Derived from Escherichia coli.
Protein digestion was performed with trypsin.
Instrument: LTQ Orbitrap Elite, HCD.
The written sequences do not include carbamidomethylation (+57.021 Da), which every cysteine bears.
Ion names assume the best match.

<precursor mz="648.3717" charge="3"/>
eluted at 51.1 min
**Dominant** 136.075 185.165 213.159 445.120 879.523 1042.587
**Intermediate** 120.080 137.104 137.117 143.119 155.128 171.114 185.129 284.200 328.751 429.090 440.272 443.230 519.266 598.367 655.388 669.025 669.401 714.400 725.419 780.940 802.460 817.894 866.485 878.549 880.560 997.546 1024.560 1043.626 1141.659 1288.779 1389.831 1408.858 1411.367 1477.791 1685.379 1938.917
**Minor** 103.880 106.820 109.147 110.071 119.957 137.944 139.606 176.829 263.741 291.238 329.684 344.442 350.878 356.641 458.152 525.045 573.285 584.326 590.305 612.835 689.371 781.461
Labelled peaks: immonium F = 120.080 | immonium Y = 136.075 | y1-H2O = 137.117 | internal VA-CO = 143.119 | y1 = 155.128 | internal VA = 171.114 | internal IA = 185.129 | a2 = 185.165 | b2 = 213.159 | b3 = 284.200 | y2 = 291.238 | y8^2+ = 440.272 | y5 = 598.367 | b7 = 655.388 | y6 = 669.401 | y14^2+ = 780.940 | b8 = 802.460 | y8 = 879.523 | y9-H2O = 1024.560 | y9 = 1042.587 | y10 = 1141.659
Call: LVAVGNTFVYPIAGYSK[Label:13C(6)15N(2)]K[Label:13C(6)15N(2)], very high
Modified residues: a heavy SILAC label on K17 and a heavy SILAC label on K18
Molecular formula: C80[13C]12H143N17[15N]4O24
Calculated monoisotopic mass: 1942.0899 Da
Error: +1.7 ppm
Matched intensity: 53%
Bond coverage: 11 of 17
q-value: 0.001
Protein's organism: Escherichia coli
Measured neutral mass: 1942.093 Da
Order not shown by the fragments: L1-V2, G5-T7, P11-I12, G14-S16